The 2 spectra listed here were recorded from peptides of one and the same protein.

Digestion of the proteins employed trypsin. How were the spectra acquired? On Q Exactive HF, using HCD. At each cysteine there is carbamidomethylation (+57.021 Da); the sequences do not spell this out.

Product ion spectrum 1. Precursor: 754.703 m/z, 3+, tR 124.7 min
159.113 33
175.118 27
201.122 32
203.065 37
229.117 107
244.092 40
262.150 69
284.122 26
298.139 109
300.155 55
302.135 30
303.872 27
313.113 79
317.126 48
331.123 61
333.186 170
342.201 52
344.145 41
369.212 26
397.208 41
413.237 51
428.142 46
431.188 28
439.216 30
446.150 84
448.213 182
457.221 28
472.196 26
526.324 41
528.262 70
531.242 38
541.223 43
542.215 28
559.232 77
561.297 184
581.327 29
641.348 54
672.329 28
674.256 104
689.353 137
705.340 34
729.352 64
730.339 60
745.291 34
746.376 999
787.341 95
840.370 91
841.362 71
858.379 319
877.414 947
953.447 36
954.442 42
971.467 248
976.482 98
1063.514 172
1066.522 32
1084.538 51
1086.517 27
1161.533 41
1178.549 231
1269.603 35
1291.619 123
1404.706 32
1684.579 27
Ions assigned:
746.376	y7
877.414	y8
858.379	b8
971.467	b9
1178.549	y11
561.297	y5
448.213	y4
1063.514	y10
333.186	y3
689.353	y6
1291.619	y12
229.117	internal DL
674.256	b6
976.482	y9
787.341	b7
840.370	b8-18
446.150	b4
313.113	b3-18
559.232	b5
262.150	y2
729.352	y7-17
331.123	b3
300.155	internal DLA
342.201	internal LDL
413.237	internal LDLA
1084.538	b10
317.126	internal MGQ
428.142	b4-18
541.223	b5-18
954.442	b9-17
344.145	internal DLD
244.092	internal QD
531.242	a5
203.065	b2
953.447	b9-18
1404.706	y13
201.122	internal DL-28
302.135	internal DSV
431.188	y4-17
672.329	y6-17
175.118	y1
284.122	internal DSV-18
Putative peptide: DSQDLDLAILDSVMGQLDASR
Match confidence: 99%

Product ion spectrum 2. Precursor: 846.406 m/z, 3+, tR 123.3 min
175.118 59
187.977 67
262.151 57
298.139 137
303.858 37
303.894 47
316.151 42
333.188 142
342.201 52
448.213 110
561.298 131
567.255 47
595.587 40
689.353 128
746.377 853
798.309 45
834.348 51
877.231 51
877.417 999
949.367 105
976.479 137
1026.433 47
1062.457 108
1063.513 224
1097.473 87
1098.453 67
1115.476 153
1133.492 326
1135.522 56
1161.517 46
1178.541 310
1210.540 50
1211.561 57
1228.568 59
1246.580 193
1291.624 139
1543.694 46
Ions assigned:
877.417	y8
746.377	y7
1133.492	b11
1178.541	y11
1063.513	y10
1246.580	b12
1115.476	b11-18
333.188	y3
1291.624	y12
298.139	internal LDS-18
976.479	y9
561.298	y5
689.353	y6
448.213	y4
1062.457	b10
949.367	b9
1228.568	b12-18
175.118	y1
262.151	y2
342.201	internal LDL
834.348	b8
1543.694	b15-18
1161.517	y11-17
316.151	internal LDS
Putative peptide: STSDSQDLDLAILDSVMGQLDASR
Match confidence: 99%

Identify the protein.
Aminopeptidase NAALADL1 (Naaladl1, Q7M758, Mus musculus).

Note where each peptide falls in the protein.
STSDSQDLDLAILDSVMGQLDASR (38-61), DSQDLDLAILDSVMGQLDASR (41-61).

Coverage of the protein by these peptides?
Coverage: 24 of 745 residues, 3%.